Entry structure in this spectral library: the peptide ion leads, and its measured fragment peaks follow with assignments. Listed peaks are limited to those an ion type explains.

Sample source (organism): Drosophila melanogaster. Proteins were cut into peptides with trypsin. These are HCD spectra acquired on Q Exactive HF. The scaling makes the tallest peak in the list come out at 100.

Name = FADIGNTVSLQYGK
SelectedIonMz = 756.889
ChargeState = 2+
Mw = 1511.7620
(120.081 64) <Imm-F>
(129.103 7) <y1-H2O>
(191.118 20) <a2>
(201.123 25) <int. TV>
(204.134 13) <y2>
(219.113 25) <b2>
(334.140 100) <b3>
(349.151 10) <int. QYG>
(367.198 25) <y3>
(495.260 20) <y4>
(695.382 42) <y6>
(895.491 21) <y8>
(1009.533 20) <y9>
(1049.534 22) <y10-NH3>
(1066.555 73) <y10>
(1179.627 21) <y11>
(1294.678 22) <y12>
Assignment confidence: 99%